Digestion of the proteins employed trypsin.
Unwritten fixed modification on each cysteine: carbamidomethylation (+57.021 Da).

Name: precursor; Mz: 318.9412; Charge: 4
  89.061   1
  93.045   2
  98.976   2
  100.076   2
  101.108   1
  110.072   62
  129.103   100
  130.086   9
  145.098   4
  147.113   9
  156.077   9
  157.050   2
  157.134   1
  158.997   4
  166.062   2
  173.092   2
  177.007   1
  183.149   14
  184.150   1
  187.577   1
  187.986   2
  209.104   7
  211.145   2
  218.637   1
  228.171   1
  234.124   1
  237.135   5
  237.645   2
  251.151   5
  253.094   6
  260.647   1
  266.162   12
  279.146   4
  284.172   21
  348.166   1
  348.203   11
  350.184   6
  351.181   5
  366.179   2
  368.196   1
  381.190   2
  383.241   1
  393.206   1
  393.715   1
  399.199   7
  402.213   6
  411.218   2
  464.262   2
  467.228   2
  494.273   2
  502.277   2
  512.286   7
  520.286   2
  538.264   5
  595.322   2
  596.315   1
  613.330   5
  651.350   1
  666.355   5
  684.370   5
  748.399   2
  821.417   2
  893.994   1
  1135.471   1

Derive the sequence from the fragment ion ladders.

Precursor at m/z 318.9412 and 4+, hence neutral mass 1271.736 Da.

y ladder, read from the C-terminal end, beginning with water plus a proton (19.018):
y1 147.113: +128.095 = K
y2 284.172: +137.059 = H
y3 399.199: +115.027 = D
y4 512.286: +113.087 = L/I
y5 613.330: +101.044 = T
y6 684.370: +71.040 = A
y7 821.417: +137.047 = H
Subtracting the last y ion from MH+: 451.33 = a gap, not read here

Together the steps give <gap 451.33>HATLDHK, with each open stretch written as its mass. Any L could be I.

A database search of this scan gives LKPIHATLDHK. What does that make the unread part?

451.33 = LKPI (calculated 451.316)
Its calculated mass is 1271.735 Da, and the precursor gives 1271.736.

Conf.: 99%
Fragment matches:
- 147.113: y1
- 284.172: y2
- 399.199: y3
- 512.286: y4
- 613.330: y5
- 684.370: y6
- 821.417: y7
- 411.218: y7^2
- 129.103: y1-18
- 130.086: y1-17
- 266.162: y2-18
- 381.190: y3-18
- 494.273: y4-18
- 595.322: y5-18
- 666.355: y6-18
- 402.213: y7-18^2
- 348.203: int(PIH)
- 366.179: int(LDH)
- 467.228: int(TLDH)
- 520.286: int(PIHAT)
- 101.108: imm. K
- 110.072: imm. H